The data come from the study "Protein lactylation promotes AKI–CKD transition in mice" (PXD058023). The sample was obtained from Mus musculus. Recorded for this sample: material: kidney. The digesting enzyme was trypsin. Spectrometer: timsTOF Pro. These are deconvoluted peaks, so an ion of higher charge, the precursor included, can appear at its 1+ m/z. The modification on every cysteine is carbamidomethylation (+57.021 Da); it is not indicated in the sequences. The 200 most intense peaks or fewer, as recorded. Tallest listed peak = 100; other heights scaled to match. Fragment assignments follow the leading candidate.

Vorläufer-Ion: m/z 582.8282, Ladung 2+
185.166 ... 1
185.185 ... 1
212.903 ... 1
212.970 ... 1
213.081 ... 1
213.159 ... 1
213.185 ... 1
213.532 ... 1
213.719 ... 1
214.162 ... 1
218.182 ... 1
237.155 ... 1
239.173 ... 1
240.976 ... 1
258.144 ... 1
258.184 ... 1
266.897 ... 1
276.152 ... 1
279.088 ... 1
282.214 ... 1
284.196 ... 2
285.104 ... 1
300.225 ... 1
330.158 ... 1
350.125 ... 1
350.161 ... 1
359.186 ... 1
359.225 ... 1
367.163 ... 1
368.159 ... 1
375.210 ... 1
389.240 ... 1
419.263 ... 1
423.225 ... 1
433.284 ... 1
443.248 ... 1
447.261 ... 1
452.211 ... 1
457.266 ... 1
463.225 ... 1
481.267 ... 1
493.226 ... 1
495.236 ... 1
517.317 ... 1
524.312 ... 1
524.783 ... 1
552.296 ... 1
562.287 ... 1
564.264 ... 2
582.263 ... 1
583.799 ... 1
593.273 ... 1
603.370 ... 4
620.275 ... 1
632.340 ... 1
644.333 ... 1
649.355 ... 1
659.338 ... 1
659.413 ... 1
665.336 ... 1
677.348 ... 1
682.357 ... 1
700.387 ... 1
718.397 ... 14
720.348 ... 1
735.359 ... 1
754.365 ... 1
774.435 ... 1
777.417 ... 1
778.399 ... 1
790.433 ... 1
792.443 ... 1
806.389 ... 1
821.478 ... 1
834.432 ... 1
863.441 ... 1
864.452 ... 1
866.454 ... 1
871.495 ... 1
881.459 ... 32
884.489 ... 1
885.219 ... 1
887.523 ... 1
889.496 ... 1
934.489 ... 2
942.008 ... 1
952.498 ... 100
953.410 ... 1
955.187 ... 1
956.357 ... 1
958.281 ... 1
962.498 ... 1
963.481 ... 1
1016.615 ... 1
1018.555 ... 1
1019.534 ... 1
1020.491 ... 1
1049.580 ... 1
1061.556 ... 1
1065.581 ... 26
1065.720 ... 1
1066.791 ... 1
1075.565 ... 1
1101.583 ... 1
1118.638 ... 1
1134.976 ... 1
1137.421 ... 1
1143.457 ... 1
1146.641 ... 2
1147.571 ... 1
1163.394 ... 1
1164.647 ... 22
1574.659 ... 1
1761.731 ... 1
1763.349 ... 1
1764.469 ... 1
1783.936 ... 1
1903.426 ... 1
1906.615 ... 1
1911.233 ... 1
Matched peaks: 185.17 [a2]; 213.16 [b2]; 258.14 [y2-H2O]; 276.15 [y2]; 284.20 [b3]; 389.24 [y3]; 419.26 [a4]; 443.25 [int(DK(hib)L)]; 447.26 [b4]; 457.27 [int(K(hib)LE)]; 493.23 [int(YDK(hib))]; 524.78 [y8-NH3²⁺]; 562.29 [b5]; 564.26 [int(AYDK(hib))]; 603.37 [y4]; 700.39 [y5-H2O]; 718.40 [y5]; 863.44 [y6-H2O]; 864.45 [y6-H2O M+1]; 871.50 [b7-H2O]; 881.46 [y6]; 889.50 [b7]; 934.49 [y7-H2O]; 952.50 [y7]; 1065.58 [y8]; 1164.65 [precursor]
Suggested sequence: VLAYDK(hib)LEK (85%)
Mods: hydroxyisobutyrylation on K6 | Molecular formula: C54H89N11O17 | Precursor error: -1.7 ppm | Share of listed intensity explained: 88% | Backbone bonds with an ion: 7 of 8 | Taxon: Mus musculus | Neutral mass: 1163.642 Da | Order not shown by the fragments: E8-K9